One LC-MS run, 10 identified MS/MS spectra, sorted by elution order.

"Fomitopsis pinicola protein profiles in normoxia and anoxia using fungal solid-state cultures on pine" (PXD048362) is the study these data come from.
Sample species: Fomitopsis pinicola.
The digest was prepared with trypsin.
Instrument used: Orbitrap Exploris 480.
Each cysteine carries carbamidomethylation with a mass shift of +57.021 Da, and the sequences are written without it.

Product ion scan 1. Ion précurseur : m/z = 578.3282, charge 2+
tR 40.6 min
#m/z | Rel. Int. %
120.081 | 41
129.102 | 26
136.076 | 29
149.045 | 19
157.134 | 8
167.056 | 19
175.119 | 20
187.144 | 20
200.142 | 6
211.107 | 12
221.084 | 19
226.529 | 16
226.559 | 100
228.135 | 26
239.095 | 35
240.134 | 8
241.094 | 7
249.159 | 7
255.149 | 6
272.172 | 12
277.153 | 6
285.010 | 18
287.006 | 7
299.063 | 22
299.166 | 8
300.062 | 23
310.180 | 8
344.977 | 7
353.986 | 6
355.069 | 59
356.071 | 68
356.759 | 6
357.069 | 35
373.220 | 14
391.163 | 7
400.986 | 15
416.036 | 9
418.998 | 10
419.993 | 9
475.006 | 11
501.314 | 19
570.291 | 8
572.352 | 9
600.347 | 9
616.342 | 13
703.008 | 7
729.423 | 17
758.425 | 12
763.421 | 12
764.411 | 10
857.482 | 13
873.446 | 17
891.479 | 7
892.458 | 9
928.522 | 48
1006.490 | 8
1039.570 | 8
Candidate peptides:
  VQAQLDAVVGR (0.99)
Fragment ions: 175.12 = y1; 501.31 = y5; 616.34 = y6; 729.42 = y7; 857.48 = y8; 928.52 = y9; 228.14 = b2; 211.11 = b2-NH3; 200.14 = a2
Another precursor seems to contribute: FDQYNITPR (2+, m/z 577.29): 272.17 = y2; 373.22 = y3; 391.16 = b3; 600.35 = y5; 1006.49 = y8

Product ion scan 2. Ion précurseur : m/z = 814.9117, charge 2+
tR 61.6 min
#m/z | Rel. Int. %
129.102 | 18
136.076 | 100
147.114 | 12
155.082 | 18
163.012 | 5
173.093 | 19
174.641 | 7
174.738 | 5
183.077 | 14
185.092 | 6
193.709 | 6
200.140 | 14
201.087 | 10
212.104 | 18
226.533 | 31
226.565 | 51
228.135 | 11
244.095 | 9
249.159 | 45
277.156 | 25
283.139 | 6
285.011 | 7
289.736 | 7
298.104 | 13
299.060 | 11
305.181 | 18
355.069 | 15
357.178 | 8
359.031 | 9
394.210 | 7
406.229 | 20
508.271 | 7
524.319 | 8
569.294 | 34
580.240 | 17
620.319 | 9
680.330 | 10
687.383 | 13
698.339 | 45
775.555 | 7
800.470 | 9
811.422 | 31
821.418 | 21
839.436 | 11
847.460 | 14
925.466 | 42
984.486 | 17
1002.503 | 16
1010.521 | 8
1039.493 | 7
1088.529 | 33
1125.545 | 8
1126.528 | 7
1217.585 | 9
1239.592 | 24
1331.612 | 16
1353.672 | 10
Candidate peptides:
  LYINDYNIESTGVK (0.99)
Fragment ions: 147.11 = y1; 847.46 = y8; 1010.52 = y9; 1125.55 = y10; 1239.59 = y11; 277.16 = b2; 129.10 = y1-H2O; 249.16 = a2; 357.18 = NIE internal; 136.08 = imm Y

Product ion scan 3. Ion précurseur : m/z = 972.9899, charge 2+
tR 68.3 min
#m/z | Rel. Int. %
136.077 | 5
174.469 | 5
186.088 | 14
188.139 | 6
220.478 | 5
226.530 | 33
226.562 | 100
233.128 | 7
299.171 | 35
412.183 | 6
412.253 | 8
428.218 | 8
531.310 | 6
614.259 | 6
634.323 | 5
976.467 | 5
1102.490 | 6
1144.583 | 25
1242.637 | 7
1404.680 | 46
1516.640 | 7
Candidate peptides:
  LGQLEPYPNEAAMVEGVK (0.90)
Fragment ions: 531.31 = y5; 1144.58 = y11; 1404.68 = y13; 299.17 = b3; 412.25 = b4; 412.18 = PNEA internal; 614.26 = PNEAAM internal; 136.08 = imm Y

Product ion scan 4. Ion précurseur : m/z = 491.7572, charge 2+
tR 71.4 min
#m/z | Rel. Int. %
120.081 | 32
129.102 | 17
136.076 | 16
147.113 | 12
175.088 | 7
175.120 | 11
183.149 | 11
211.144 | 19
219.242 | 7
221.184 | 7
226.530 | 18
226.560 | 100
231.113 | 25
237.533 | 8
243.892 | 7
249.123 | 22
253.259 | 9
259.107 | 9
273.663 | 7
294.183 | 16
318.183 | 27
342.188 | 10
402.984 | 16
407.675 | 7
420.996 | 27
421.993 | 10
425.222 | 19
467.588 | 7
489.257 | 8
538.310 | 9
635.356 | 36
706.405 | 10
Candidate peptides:
  EFAPLMFK (0.99)
Fragment ions: 147.11 = y1; 294.18 = y2; 425.22 = y3; 538.31 = y4; 635.36 = y5; 318.18 = y5(2+); 706.41 = y6; 129.10 = y1-H2O; 259.11 = b2-H2O; 249.12 = a2; 342.19 = PLM internal; 489.26 = PLMF internal; 120.08 = imm F

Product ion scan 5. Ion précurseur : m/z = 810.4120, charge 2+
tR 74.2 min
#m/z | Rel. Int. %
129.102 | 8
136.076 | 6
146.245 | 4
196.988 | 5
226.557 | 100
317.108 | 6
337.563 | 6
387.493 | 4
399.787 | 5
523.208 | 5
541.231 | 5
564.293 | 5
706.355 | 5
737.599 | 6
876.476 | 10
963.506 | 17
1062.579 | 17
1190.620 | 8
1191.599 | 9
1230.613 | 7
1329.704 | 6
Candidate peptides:
  SDNLGAVSGLAAQFGGR (0.90)
Fragment ions: 564.29 = y5; 706.36 = y7; 876.48 = y9; 963.51 = y10; 1062.58 = y11; 1190.62 = y13; 317.11 = b3; 541.23 = b6-NH3

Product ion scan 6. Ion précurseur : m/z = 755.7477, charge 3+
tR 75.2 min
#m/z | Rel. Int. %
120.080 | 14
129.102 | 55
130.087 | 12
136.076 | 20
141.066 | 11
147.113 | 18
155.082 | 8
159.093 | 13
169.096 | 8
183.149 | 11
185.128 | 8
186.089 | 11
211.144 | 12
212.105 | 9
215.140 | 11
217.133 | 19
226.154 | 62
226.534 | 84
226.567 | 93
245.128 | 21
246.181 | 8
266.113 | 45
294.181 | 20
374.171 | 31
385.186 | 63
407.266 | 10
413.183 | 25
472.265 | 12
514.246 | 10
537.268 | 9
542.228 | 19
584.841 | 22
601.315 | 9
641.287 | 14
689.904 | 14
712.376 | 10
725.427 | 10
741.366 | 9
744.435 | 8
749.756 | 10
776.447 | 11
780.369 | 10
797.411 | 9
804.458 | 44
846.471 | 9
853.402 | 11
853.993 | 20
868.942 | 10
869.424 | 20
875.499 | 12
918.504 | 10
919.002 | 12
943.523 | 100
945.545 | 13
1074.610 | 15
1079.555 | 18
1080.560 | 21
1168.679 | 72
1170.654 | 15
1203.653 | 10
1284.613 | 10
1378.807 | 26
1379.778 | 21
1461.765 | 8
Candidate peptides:
  QGPFEVGTAPIPKPGPGEVLFK (0.99)
Fragment ions: 147.11 = y1; 294.18 = y2; 407.27 = y3; 846.47 = y8; 943.52 = y9; 472.27 = y9(2+); 1168.68 = y11; 584.84 = y11(2+); 1378.81 = y13; 689.90 = y13(2+); 725.43 = y14(2+); 804.46 = y16(2+); 853.99 = y17(2+); 918.50 = y18(2+); 186.09 = b2; 129.10 = y1-H2O; 130.09 = y1-NH3; 266.11 = b3-NH3; 413.18 = b4-NH3; 542.23 = b5-NH3; 641.29 = b6-NH3; 869.42 = b9-H2O; 1079.56 = b11-H2O; 749.76 = parent-H2O(3+); 155.08 = GP internal; 169.10 = AP internal; 183.15 = PI-CO internal; 211.14 = PI internal; 212.11 = GPG internal; 217.13 = PF-CO internal; 226.15 = PK internal; 245.13 = PF internal; 374.17 = PFE internal; 537.27 = PGPGEV internal; 120.08 = imm F; 919.00 = y18(2+) 13C; 1080.56 = b11-H2O 13C

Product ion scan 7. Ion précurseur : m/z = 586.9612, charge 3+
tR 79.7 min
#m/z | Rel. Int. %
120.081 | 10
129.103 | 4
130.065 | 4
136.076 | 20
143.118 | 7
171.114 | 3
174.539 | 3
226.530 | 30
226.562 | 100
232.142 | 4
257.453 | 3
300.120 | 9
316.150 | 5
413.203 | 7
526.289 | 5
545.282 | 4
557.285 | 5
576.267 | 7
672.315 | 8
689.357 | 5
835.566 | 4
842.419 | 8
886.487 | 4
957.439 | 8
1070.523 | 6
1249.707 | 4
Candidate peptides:
  YPSDILLDGIDWHSK (0.90)
Fragment ions: 557.29 = y4; 672.32 = y5; 842.42 = y7; 957.44 = y8; 1070.52 = y9; 576.27 = b5; 689.36 = b6; 129.10 = y1-H2O; 413.20 = y7-NH3(2+); 300.12 = PSD internal; 316.15 = SDI internal; 526.29 = PSDIL internal; 136.08 = imm Y

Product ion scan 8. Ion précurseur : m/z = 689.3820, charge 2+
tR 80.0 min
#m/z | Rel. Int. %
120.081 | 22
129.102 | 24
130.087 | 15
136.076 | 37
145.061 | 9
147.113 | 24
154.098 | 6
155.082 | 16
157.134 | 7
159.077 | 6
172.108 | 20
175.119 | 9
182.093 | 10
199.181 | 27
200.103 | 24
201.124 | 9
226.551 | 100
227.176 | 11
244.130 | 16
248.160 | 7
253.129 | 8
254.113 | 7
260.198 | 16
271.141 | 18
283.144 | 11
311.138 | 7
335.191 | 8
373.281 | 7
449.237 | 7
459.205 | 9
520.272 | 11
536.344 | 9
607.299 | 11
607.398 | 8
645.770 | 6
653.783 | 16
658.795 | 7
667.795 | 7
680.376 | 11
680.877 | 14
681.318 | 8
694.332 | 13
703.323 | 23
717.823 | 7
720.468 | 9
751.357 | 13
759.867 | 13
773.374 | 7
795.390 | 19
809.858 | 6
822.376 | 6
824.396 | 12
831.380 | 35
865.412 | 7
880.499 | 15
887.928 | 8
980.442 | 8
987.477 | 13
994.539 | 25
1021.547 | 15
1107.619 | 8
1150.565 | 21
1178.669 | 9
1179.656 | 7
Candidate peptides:
  QAALNCIAYLLK (0.99)
Fragment ions: 147.11 = y1; 260.20 = y2; 373.28 = y3; 536.34 = y4; 720.47 = y6; 880.50 = y7; 994.54 = y8; 1107.62 = y9; 1178.67 = y10; 200.10 = b2; 271.14 = b3; 129.10 = y1-H2O; 130.09 = y1-NH3; 182.09 = b2-H2O; 253.13 = b3-H2O; 254.11 = b3-NH3; 987.48 = b9-H2O; 172.11 = a2; 680.38 = parent-H2O(2+); 680.88 = parent-NH3(2+); 459.21 = ALNC internal; 136.08 = imm Y

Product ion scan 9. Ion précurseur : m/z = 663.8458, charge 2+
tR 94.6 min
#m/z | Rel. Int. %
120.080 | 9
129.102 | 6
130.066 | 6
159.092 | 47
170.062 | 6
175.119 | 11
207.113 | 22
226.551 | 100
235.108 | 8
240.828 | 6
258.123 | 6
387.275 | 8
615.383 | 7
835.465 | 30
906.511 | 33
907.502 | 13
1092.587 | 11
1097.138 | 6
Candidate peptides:
  SFWAGYLDVLR (0.99)
Fragment ions: 175.12 = y1; 387.28 = y3; 615.38 = y5; 835.47 = y7; 906.51 = y8; 1092.59 = y9; 235.11 = b2; 207.11 = a2; 258.12 = WA internal; 120.08 = imm F; 159.09 = imm W

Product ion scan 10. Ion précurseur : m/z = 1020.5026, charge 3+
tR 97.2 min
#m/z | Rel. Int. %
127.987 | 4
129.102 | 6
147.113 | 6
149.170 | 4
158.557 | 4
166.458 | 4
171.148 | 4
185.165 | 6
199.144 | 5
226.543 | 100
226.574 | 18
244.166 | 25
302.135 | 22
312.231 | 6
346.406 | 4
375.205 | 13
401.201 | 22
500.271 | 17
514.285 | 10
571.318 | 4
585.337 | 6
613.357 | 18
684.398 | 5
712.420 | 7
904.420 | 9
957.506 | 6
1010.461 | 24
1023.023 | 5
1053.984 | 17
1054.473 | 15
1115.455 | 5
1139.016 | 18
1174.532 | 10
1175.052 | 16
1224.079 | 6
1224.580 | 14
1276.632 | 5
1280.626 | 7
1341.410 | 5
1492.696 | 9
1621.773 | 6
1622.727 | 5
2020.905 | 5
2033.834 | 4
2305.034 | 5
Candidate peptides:
  SDVVVLVAGLSPDWESEGFDRPTLDMPK (0.99)
Fragment ions: 147.11 = y1; 244.17 = y2; 375.21 = y3; 957.51 = y8; 1276.63 = y11; 1492.70 = y13; 1621.77 = y14; 904.42 = y15(2+); 1010.46 = y17(2+); 1053.98 = y18(2+); 1139.02 = y20(2+); 1174.53 = y21(2+); 1224.08 = y22(2+); 1280.63 = y23(2+); 302.14 = b3; 401.20 = b4; 500.27 = b5; 613.36 = b6; 712.42 = b7; 129.10 = y1-H2O; 171.15 = VV-CO internal; 199.14 = VV internal; 312.23 = VVL internal; 1224.58 = y22(2+) 13C